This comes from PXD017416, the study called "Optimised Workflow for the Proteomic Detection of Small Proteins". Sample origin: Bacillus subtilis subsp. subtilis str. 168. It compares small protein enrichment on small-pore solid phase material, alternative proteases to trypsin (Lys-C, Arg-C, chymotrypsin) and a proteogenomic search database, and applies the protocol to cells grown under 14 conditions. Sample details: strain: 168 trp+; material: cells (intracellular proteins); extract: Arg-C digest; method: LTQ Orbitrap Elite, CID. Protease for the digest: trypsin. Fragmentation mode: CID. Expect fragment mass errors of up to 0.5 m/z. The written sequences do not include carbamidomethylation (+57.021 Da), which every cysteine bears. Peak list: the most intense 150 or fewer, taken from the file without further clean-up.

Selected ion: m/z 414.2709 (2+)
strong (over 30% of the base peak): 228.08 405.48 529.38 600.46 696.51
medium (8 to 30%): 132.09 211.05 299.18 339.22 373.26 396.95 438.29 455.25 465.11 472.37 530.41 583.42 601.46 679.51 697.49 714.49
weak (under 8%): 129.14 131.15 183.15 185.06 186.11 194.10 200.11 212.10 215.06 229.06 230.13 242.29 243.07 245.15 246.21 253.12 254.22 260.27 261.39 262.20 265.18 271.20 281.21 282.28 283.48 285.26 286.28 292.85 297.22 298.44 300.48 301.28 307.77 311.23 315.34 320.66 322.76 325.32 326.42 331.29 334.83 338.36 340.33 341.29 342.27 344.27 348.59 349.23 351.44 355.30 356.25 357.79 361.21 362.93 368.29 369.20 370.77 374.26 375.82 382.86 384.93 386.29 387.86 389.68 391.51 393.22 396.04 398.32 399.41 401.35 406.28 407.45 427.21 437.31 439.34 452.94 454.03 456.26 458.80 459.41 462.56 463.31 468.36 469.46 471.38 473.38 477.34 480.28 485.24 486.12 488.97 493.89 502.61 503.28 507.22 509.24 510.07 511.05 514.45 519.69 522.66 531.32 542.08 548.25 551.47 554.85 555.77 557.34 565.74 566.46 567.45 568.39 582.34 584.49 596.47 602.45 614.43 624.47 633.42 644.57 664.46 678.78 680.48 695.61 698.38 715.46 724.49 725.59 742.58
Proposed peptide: LNAGVKIL
ID confidence: secure
Modifications: none; Elemental formula: C38H70N10O10; Mass error: -0.5 ppm; Cleavages seen: 7 of 7; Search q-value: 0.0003; From protein: Large ribosomal subunit protein uL15 (rplO, P19946); Residues: 105-112; Termini: one end was not made by the enzyme; Order taken from the database: none
Assigned peaks:
132.09: y1
200.11: a2
211.05: b2-NH3
228.08: b2
245.15: y2
299.18: b3
339.22: b4-NH3
357.79: y7^2
373.26: y3
374.26: y3+i
405.48: prec-H2O^2
438.29: b5-NH3
439.34: b5-NH3+i
455.25: b5
456.26: b5+i
472.37: y4
473.38: y4+i
529.38: y5
530.41: y5+i
583.42: b6 or y6-NH3
600.46: y6
601.46: y6+i
679.51: b7-NH3
680.48: b7-NH3+i
696.51: b7
697.49: b7+i
714.49: y7
715.46: y7+i